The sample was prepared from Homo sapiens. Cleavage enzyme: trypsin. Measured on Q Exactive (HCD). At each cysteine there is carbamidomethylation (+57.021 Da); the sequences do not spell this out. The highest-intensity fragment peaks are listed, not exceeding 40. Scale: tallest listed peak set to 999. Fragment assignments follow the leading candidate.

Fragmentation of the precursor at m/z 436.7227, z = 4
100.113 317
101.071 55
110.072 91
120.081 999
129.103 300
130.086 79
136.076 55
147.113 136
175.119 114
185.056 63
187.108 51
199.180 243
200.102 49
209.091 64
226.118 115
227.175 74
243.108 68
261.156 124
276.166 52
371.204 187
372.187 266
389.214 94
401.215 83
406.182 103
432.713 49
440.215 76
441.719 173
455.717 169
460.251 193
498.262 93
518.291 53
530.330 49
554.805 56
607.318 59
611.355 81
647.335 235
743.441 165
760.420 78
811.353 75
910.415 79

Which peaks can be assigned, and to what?
147.11 → y1 +K
261.16 → y2 +N
389.21 → y3 +Q
460.25 → y4 +A
607.32 → y5 +F
811.35 → b7
406.18 → b7^2
455.72 → b8^2 +V
129.10 → y1-H2O
130.09 → y1-NH3
371.20 → y3-H2O
372.19 → y3-NH3
200.10 → int AQ
243.11 → int QN
101.07 → immonium Q
110.07 → immonium H
120.08 → immonium F

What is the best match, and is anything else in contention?
DDTHKVDVINFAQNK
Probability: 0.99

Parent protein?
Protein transport protein Sec16A (SEC16A, O15027), residues 1504 to 1518.

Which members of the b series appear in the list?
b7 and b8.

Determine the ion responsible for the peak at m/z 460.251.
At m/z 460.251 the ion is y4, which denotes the last 4 residues (AQNK), charge 1+.

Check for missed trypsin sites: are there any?
Missed cleavage count: 1; located after K5.